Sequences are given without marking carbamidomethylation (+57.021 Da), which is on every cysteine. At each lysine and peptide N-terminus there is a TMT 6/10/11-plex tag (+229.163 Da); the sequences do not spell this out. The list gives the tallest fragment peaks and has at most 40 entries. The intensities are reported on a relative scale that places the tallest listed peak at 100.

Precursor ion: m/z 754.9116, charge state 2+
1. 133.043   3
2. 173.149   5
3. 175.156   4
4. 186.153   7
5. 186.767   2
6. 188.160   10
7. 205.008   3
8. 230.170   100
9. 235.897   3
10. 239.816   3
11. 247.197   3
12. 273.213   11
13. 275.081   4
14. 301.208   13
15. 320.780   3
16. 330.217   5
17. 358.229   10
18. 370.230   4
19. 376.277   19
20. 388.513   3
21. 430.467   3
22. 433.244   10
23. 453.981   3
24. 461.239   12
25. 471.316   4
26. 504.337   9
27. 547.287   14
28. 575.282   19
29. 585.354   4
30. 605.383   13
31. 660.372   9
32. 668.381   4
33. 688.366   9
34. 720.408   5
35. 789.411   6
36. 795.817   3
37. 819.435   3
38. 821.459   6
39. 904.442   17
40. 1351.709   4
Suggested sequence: ACNLTDTQK
Estimated confidence: almost certain
Elemental formula: C57[13C]8H111N15[15N]2O21S | Matched intensity: 75% | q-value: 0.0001 | Source protein: Lysine-specific demethylase 3B (KDM3B, Q7LBC6) | Measured neutral mass: 1507.809 Da
Fragment assignments: y1 = 376.277 | y2 = 504.337 | y3 = 605.383 | y4 = 720.408 | y5 = 821.459 | b1 = 301.208 | b2 = 461.239 | b3 = 575.282 | b4 = 688.366 | b5 = 789.411 | b6 = 904.442 | a1 = 273.213 | a2 = 433.244 | a3 = 547.287 | a4 = 660.372 | internal CN = 275.081 | immonium C(cam) = 133.043 | whole tag = 230.170

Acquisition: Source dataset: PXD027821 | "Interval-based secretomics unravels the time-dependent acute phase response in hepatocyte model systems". The sample material stems from Homo sapiens. Experimental condition: material: secretome (cell culture supernatant). The proteins had been digested by trypsin. Instrument | Q Exactive.